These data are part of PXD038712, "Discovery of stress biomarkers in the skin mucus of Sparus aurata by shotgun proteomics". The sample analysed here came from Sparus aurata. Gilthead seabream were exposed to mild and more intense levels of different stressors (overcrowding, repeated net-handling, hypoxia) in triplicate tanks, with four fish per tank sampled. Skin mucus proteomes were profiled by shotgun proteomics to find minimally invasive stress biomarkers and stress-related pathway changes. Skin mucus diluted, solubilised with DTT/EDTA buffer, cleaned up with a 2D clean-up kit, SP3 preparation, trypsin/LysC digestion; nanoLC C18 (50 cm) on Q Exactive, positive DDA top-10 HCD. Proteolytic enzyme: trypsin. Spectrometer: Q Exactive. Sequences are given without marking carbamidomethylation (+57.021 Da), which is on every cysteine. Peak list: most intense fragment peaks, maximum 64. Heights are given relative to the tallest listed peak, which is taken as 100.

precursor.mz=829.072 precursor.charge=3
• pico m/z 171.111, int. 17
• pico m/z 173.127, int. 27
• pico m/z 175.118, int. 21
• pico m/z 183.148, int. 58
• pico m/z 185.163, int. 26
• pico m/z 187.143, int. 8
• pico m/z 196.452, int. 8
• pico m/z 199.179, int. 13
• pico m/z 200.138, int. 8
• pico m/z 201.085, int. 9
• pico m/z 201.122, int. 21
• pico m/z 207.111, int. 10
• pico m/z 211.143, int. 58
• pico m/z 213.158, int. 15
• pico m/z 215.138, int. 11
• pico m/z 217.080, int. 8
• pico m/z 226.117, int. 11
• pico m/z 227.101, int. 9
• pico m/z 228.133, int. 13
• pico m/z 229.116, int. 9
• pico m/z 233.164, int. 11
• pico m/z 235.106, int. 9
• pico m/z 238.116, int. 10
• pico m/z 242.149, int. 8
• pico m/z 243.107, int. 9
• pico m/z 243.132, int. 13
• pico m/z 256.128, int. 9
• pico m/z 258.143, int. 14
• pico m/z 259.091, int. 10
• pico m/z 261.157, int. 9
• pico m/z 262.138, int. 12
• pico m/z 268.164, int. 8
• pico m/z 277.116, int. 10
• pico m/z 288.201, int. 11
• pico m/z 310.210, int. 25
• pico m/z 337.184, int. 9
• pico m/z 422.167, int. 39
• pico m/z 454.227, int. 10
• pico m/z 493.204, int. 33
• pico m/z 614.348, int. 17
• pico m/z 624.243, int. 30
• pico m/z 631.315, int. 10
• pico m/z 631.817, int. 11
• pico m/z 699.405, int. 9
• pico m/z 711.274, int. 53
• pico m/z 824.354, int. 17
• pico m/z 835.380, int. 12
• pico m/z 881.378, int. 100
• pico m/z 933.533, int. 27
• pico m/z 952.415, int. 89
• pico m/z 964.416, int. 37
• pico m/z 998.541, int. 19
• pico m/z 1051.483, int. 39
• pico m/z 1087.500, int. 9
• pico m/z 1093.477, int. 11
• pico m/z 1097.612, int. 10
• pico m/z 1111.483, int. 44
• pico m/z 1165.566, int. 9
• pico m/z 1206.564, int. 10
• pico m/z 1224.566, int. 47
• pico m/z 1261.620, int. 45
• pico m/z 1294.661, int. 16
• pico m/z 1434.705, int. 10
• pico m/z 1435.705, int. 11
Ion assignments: y2 (262.14) | y3 (422.17) | y4 (493.20) | y5 (624.24) | y6 (711.27) | y7 (824.35) | y8 (881.38) | y9 (952.42) | y10 (1051.48) | y12 (1261.62) | y12++ (631.32) | b7 (835.38) | b8 (964.42) | b9 (1111.48) | b10 (1224.57) | b12 (1434.71) | b4-H2O (454.23) | b9-H2O (1093.48) | b10-H2O (1206.56) | VA internal (171.11) | LS-CO internal (173.13) | LP-CO internal (183.15) | LV-CO internal (185.16) | LS internal (201.12) | SF-CO internal (207.11) | LP internal (211.14) | LV internal (213.16) | VAG internal (228.13) | FL-CO internal (233.16) | SF internal (235.11) | AGL internal (242.15) | GLS internal (258.14) | EE internal (259.09) | FL internal (261.16) | FE internal (277.12) | PLV internal (310.21) | y12++ isotope (631.82) | b12 isotope (1435.71)
Candidates:
1. DDKLSFEEFLPLVAGLSMACDK (prob. 0.99)
Molecular formula: C110H173N25O36S2
Intensity explained: 77%
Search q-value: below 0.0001
Stretches of unproven order: D1-E7, P11-L12, D21-K22